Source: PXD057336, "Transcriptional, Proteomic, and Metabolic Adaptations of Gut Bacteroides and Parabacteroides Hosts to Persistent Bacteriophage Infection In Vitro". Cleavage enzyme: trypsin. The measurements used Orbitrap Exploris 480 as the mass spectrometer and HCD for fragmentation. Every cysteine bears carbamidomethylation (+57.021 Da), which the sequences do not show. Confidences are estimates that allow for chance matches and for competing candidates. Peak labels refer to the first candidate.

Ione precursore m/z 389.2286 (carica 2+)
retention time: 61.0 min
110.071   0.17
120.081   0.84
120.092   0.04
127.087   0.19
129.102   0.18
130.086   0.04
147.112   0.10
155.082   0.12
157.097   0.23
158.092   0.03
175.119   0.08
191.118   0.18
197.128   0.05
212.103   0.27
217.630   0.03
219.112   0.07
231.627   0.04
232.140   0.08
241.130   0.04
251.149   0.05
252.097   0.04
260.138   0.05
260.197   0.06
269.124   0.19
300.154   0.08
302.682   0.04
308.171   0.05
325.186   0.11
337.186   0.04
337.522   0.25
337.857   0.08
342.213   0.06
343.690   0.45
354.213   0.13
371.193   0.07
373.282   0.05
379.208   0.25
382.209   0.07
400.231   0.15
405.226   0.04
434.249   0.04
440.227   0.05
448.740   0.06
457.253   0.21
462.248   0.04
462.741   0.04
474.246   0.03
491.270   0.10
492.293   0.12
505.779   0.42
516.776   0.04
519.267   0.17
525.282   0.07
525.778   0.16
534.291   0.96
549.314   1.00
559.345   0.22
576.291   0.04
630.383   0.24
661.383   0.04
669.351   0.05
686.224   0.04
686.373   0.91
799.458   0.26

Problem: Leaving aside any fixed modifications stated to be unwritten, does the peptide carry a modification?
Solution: No, none.

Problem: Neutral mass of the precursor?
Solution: Multiplying (m/z − 1.00728) by 2 gives a neutral mass of 776.443 Da.

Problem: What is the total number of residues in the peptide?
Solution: Residues: 7.

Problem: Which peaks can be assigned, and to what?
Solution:
147.112,y1
260.197,y2
373.282,y3
559.345,y5
630.383,y6
219.112,b2
129.102,y1-H2O
130.086,y1-NH3
191.118,a2
120.081,immonium F

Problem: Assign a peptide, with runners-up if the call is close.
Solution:
- FAADLLK, 98%